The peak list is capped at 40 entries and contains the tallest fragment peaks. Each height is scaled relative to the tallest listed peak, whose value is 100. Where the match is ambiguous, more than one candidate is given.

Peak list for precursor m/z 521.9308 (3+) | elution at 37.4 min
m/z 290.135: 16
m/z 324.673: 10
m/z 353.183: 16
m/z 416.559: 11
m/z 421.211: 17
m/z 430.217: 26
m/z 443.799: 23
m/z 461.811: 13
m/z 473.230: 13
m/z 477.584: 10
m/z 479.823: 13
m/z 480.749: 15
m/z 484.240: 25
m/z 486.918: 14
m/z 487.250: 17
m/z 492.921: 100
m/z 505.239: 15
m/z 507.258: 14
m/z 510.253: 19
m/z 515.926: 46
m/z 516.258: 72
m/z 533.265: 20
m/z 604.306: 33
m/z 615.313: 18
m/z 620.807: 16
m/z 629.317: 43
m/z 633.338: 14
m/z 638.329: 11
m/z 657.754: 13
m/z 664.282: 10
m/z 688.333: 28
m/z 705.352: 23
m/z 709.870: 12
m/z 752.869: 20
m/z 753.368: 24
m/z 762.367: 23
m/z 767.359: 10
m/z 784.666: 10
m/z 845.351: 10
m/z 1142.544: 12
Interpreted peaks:
m/z 290.135: y3
m/z 533.265: y5
m/z 604.306: y6
m/z 762.367: y8
m/z 324.673: b5(2+)
m/z 705.352: b6
m/z 353.183: b6(2+)
m/z 430.217: b8(2+)
m/z 480.749: b9(2+)
m/z 516.258: b10(2+)
m/z 688.333: b6-17
m/z 421.211: b8-18(2+)
m/z 507.258: b10-18(2+)
m/z 629.317: b12-17(2+)
m/z 515.926: parent-18(3+)
Sequence: RRMFGGPGTASRPSS 99%
Calculated mass: 1562.7736 Da
Mass error: -1.9 ppm
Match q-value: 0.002
Source protein: Vimentin (VIM, P08670)
Measured neutral mass: 1562.771 Da

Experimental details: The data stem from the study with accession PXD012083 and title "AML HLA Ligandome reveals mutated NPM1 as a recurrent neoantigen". Biological source: Homo sapiens. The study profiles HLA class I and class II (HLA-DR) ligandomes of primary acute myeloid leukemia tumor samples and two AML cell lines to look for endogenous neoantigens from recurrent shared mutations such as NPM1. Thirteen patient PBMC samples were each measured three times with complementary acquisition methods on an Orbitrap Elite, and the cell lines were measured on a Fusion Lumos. Sample conditions: material: peripheral blood mononuclear cells; clinical group: acute myeloid leukemia; extract: HLA-bound peptides (immunoprecipitation). The peptides were analyzed without enzymatic digestion. Fragmentation: CID.